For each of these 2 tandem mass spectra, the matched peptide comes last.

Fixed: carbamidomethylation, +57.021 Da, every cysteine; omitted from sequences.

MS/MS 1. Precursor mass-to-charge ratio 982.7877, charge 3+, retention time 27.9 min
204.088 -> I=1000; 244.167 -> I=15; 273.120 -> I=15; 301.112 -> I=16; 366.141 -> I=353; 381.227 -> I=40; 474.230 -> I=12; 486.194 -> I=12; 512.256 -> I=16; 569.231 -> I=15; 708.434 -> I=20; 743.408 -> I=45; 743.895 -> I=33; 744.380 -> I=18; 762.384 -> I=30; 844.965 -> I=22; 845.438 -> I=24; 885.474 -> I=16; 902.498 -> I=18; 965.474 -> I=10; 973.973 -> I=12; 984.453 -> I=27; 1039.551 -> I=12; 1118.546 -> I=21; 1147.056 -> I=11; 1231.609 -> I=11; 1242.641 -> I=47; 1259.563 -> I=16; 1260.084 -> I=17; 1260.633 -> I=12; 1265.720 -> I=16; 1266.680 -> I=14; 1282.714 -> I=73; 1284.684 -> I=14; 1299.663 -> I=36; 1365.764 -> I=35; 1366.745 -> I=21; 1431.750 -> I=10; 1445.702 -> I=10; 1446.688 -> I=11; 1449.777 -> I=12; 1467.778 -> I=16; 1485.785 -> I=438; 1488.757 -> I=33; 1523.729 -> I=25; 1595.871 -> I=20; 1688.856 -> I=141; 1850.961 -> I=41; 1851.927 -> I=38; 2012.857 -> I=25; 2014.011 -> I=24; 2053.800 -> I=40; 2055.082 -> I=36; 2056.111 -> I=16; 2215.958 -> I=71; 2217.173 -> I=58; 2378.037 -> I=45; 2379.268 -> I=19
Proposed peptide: AEFNITLIHPK with an N-glycan of about 1664 Da, composition not settled [90%]
Identified fragments: {"oxonium HexNAc": 204.088, "y2": 244.167, "oxonium HexHexNAc": 366.141, "y3": 381.227, "y6": 708.434, "Y1 2+": 743.408, "b8-NH3": 885.474, "b8": 902.498, "b9": 1039.551, "Y0": 1282.714, "Y1": 1485.785, "Y2": 1688.856, "Y3": 1850.961}

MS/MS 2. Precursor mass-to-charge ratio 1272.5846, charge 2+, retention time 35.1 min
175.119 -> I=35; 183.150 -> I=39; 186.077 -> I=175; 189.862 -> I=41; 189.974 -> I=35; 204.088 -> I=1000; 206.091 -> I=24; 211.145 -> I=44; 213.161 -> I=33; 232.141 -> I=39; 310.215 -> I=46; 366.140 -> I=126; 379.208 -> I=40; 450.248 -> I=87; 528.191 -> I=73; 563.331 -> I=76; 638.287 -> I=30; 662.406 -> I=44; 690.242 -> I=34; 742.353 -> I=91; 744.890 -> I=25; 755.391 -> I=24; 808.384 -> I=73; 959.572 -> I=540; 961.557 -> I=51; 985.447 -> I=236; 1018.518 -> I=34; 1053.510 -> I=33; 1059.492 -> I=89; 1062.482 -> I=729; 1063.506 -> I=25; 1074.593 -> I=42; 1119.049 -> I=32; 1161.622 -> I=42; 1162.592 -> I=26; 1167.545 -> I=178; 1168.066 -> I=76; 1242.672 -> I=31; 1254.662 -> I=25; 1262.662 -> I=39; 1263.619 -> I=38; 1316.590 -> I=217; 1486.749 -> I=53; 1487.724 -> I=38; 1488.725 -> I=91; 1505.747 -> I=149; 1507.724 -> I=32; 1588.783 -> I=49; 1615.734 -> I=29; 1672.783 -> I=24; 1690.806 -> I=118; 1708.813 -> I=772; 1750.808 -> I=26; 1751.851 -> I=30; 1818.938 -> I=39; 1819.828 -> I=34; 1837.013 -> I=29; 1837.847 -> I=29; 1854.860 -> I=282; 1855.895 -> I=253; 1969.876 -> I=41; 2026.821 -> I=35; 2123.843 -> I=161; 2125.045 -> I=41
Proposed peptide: ENTSDPSLVIAFGR with an N-glycan of about 1038 Da, composition not settled [90%]
Identified fragments: {"y1": 175.119, "oxonium HexNAc-H2O": 186.077, "oxonium HexNAc": 204.088, "LV internal": 213.161, "y2": 232.141, "oxonium HexHexNAc": 366.140, "y3": 379.208, "y4": 450.248, "oxonium Hex2HexNAc": 528.191, "y5": 563.331, "y6": 662.406, "y9": 959.572, "y10": 1074.593, "y11": 1161.622, "y12": 1262.662, "Y0": 1505.747, "Y1": 1708.813}

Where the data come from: Sample origin: Homo sapiens. Proteolytic enzyme: trypsin. Fragment spectra were generated by HCD and measured on Q Exactive HF.